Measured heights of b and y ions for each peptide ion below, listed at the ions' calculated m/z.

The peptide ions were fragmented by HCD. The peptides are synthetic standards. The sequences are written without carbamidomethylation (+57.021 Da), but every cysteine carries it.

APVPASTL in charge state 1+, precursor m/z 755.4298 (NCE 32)
```
169.097, 250 = b2;
233.150, 40 = y2;
268.166, 90 = b3;
320.182, 70 = y3;
365.218, 40 = b4;
391.219, 30 = y4;
436.255, 40 = b5;
488.271, 1000 = y5;
523.287, 20 = b6;
587.340, 30 = y6;
624.335, 20 = b7;
684.393, 20 = y7
```

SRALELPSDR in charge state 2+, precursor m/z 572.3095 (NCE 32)
```
175.119, 1000 = y1;
474.231, 333 = y4;
557.304, 667 = b5;
587.315, 500 = y5;
670.388, 333 = b6;
716.357, 167 = y6;
900.479, 500 = y8;
969.500, 667 = b9
```

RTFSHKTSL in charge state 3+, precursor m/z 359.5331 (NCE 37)
```
110.071, 1000 = imm H;
132.102, 440 = y1;
219.134, 80 = y2;
258.156, 400 = b2;
293.171, 20 = y5++;
315.161, 50 = b5++;
379.209, 170 = b6++;
405.224, 260 = b3;
429.733, 40 = b7++;
448.277, 110 = y4;
492.257, 460 = b4;
629.315, 240 = b5;
757.410, 20 = b6
```

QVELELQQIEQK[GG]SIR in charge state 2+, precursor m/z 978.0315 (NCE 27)
```
175.119, 210 = y1;
228.134, 150 = b2;
288.203, 100 = y2;
357.177, 320 = b3;
375.235, 380 = y3;
470.261, 150 = b4;
599.304, 300 = b5;
617.373, 240 = y4;
678.883, 110 = y10++;
712.388, 200 = b6;
743.405, 80 = y11++;
745.432, 380 = y5;
799.947, 110 = y12++;
840.446, 150 = b7;
864.468, 350 = y13++;
874.474, 800 = y6;
914.002, 70 = y14++;
987.558, 690 = y7;
1081.589, 150 = b9;
1115.617, 760 = y8;
1210.631, 70 = b10;
1243.675, 1000 = y9;
1356.759, 650 = y10;
1485.802, 390 = y11;
1580.828, 60 = b12;
1598.886, 160 = y12;
1727.929, 130 = y13
```

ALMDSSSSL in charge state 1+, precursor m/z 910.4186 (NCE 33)
```
132.102, 40 = y1;
185.128, 1000 = b2;
219.134, 210 = y2;
306.166, 120 = y3;
316.169, 190 = b3;
393.198, 70 = y4;
431.196, 480 = b4;
480.230, 80 = y5;
518.228, 350 = b5;
595.257, 30 = y6;
605.260, 130 = b6;
692.292, 60 = b7;
726.297, 80 = y7;
779.324, 40 = b8
```

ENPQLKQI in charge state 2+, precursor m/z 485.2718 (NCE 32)
```
132.102, 240 = y1;
244.093, 310 = b2;
260.160, 210 = y2;
363.729, 1000 = y6++;
388.255, 330 = y3;
469.204, 50 = b4;
501.340, 280 = y4;
629.398, 120 = y5;
726.451, 860 = y6;
838.442, 70 = b7
```

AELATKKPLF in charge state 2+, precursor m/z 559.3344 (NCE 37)
```
166.086, 130 = y1;
201.087, 1000 = b2;
279.170, 80 = y2;
314.171, 250 = b3;
367.234, 80 = y6++;
376.223, 330 = y3;
385.208, 40 = b4;
402.753, 130 = y7++;
459.295, 130 = y8++;
504.318, 230 = y4;
523.816, 20 = y9++;
632.413, 70 = y5;
733.461, 100 = y6;
742.446, 10 = b7;
804.498, 110 = y7;
917.582, 30 = y8
```

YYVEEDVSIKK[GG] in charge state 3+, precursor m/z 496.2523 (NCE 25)
```
261.156, 680 = y1;
295.187, 110 = y4++;
327.134, 270 = b2;
389.251, 280 = y2;
426.202, 110 = b3;
502.335, 280 = y3;
531.277, 50 = y8++;
555.245, 80 = b4;
580.812, 330 = y9++;
589.367, 1000 = y4;
613.801, 60 = b10++;
662.343, 100 = y10++;
684.288, 50 = b5;
688.435, 100 = y5;
799.314, 560 = b6;
803.462, 70 = y6;
898.383, 40 = b7;
932.505, 160 = y7;
1061.547, 70 = y8
```

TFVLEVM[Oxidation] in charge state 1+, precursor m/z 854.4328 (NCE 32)
```
166.053, 720 = y1;
249.123, 1000 = b2;
265.122, 720 = y2;
348.192, 970 = b3;
394.164, 50 = y3;
461.276, 200 = b4;
507.248, 150 = y4;
590.318, 200 = b5
```

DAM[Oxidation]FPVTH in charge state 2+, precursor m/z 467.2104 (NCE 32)
```
156.077, 730 = y1;
187.071, 280 = b2;
227.126, 60 = y4++;
257.124, 860 = y2;
334.107, 500 = b3;
356.193, 120 = y3;
374.178, 40 = y6++;
453.246, 1000 = y4;
481.175, 20 = b4;
600.314, 480 = y5;
747.349, 100 = y6
```